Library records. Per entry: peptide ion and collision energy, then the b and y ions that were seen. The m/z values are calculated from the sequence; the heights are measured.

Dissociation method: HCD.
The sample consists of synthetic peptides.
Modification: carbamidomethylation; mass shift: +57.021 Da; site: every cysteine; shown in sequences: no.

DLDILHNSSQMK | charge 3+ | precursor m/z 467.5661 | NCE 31
> 147.113[81] = y1
> 229.118[100] = b2
> 278.153[7] = y2
> 290.642[2] = y5^2
> 344.145[18] = b3
> 354.190[7] = b6^2
> 406.212[8] = y3
> 416.193[78] = y7^2
> 472.735[20] = y8^2
> 493.244[7] = y4
> 498.243[1] = b9^2
> 529.277[33] = y9^2
> 570.313[3] = b5
> 580.276[24] = y5
> 586.790[73] = y10^2
> 694.319[38] = y6
> 831.378[34] = y7
> 944.462[16] = y8

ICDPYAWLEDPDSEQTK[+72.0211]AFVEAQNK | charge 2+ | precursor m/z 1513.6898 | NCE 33
> 261.156[55] = y2
> 460.251[94] = y4
> 589.294[100] = y5
> 688.362[72] = y6
> 906.468[75] = y8
> 1763.845[65] = y15

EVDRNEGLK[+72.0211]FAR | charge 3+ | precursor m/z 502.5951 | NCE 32
> 175.119[45] = y1
> 197.116[7] = y3^2
> 229.118[9] = b2
> 246.156[21] = y2
> 297.174[19] = y4^2
> 353.716[4] = y5^2
> 382.227[3] = y6^2
> 393.224[95] = y3
> 400.680[3] = b7^2
> 457.222[3] = b8^2
> 557.280[1] = b9^2
> 581.820[15] = y9^2
> 593.341[100] = y4
> 614.289[3] = b5
> 630.815[4] = b10^2
> 639.333[53] = y10^2
> 666.333[1] = b11^2
> 688.868[4] = y11^2
> 706.425[19] = y5
> 743.332[3] = b6
> 763.446[16] = y6
> 800.353[14] = b7
> 892.489[1] = y7
> 913.437[15] = b8
> 1006.532[2] = y8
> 1113.553[1] = b9

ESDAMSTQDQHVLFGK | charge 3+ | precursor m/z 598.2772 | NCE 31
> 147.113[49] = y1
> 204.134[60] = y2
> 282.181[10] = y5^2
> 351.203[44] = y3
> 464.287[19] = y4
> 563.355[16] = y5
> 586.807[15] = y10^2
> 630.323[100] = y11^2
> 695.843[11] = y12^2
> 731.361[22] = y13^2
> 828.473[12] = y7
> 832.391[2] = y15^2
> 943.500[16] = y8
> 1071.558[14] = y9

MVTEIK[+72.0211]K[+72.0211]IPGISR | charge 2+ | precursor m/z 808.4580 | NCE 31
> 175.119[16] = y1
> 231.116[20] = b2
> 262.151[13] = y2
> 332.164[10] = b3
> 375.235[2] = y3
> 432.257[4] = y4
> 461.206[19] = b4
> 521.816[4] = y8^2
> 529.309[100] = y5
> 544.307[9] = b8^2
> 574.291[5] = b5
> 578.358[3] = y9^2
> 642.393[33] = y6
> 693.404[1] = y11^2
> 721.402[1] = b12^2
> 774.407[8] = b6
> 842.509[46] = y7
> 974.523[6] = b7
> 1042.625[46] = y8
> 1087.607[1] = b8
> 1155.710[19] = y9
> 1241.681[1] = b10
> 1284.752[9] = y10
> 1354.765[1] = b11
> 1385.800[15] = y11
> 1484.868[1] = y12

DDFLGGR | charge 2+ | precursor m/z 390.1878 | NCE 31
> 175.119[15] = y1
> 231.061[31] = b2
> 232.140[4] = y2
> 275.161[2] = y5^2
> 289.162[100] = y3
> 378.130[15] = b3
> 402.246[79] = y4
> 491.214[1] = b4
> 548.235[1] = b5
> 549.314[55] = y5
> 664.341[2] = y6

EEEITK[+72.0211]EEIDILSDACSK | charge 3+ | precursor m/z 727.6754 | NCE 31
> 147.113[90] = y1
> 234.145[82] = y2
> 259.092[100] = b2
> 388.135[88] = b3
> 466.216[28] = b7^2
> 501.219[41] = b4
> 602.267[42] = b5
> 644.793[8] = b10^2
> 780.356[2] = y7
> 801.393[13] = b13^2
> 802.383[85] = b6
> 840.903[14] = y14^2
> 894.425[39] = b15^2
> 931.425[62] = b7
> 1008.467[10] = y9
> 1017.957[4] = b17^2
> 1026.488[6] = y17^2
> 1060.468[86] = b8
> 1121.551[5] = y10
> 1173.552[25] = b9
> 1250.593[13] = y11
> 1288.579[14] = b10